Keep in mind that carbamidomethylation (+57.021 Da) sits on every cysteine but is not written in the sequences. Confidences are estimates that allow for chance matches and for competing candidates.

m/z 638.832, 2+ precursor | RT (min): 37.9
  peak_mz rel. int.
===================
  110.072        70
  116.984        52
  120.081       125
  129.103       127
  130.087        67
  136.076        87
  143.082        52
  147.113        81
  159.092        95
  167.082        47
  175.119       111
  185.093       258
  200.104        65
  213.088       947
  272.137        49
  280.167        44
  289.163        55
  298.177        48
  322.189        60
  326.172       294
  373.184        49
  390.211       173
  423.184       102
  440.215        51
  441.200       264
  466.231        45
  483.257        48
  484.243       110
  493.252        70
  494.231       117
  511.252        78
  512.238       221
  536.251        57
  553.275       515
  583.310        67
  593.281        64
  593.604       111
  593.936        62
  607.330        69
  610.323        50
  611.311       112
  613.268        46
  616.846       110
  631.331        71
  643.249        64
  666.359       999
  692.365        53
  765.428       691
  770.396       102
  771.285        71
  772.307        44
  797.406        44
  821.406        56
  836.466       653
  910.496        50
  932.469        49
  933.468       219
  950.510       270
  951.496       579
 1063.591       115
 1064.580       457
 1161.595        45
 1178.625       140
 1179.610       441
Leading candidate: PDLN(+0.98)AVLYTNR, probability 0.99
Chemical formula: C56H89N15O19; Observed mass: 1275.649 Da; Residues whose order the peaks leave open: none
Explained peaks: 136.076 imm. Y, 175.119 y1+, 185.093 a2+, 213.088 b2+, 272.137 y2-NH3+, 289.163 y2+, 298.177 a3+, 326.172 b3+, 373.184 y3-NH3+, 390.211 y3+, 441.200 b4+, 484.243 a5+, 494.231 b5-H2O+, 512.238 b5+, 536.251 y4-NH3+, 553.275 y4+, 583.310 a6+, 611.311 b6+, 666.359 y5+, 765.428 y6+, 836.466 y7+, 951.496 y8+, 1064.580 y9+, 1161.595 y10-H2O+, 1179.610 y10+

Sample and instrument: Species: Homo sapiens. MS/MS fragmentation: HCD.